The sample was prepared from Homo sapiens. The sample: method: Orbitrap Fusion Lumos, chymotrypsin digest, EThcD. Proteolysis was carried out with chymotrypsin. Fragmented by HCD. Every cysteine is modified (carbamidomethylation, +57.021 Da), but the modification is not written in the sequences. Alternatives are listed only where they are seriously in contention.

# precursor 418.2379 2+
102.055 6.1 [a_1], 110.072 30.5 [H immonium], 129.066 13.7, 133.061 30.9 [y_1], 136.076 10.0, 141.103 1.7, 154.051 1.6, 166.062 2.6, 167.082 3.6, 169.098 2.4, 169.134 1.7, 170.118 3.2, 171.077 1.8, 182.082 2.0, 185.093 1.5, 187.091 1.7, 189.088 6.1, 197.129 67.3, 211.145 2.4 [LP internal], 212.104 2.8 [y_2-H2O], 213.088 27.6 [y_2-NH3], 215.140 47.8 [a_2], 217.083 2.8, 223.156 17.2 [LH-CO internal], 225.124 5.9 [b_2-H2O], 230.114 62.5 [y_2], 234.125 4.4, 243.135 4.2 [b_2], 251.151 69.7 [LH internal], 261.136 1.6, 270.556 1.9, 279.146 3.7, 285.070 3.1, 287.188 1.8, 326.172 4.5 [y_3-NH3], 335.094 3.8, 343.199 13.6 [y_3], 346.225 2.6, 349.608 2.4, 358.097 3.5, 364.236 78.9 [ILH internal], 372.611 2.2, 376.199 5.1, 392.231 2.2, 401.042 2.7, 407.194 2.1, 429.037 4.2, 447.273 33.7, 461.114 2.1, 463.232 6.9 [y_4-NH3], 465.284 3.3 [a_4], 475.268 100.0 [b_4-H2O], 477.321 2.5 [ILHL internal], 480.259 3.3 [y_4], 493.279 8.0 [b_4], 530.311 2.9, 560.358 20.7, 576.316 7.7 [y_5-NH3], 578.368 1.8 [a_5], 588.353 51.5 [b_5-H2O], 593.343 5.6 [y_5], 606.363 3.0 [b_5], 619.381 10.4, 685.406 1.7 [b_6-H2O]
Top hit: EILHLPN
Est. probability: 0.99
PTMs: none; Calculated monoisotopic mass: 834.4600 Da; Mass error: +1.5 ppm; Bonds covered: 5 of 6; Precursor neutral mass: 834.461 Da; Stretches of unproven order: E1-I2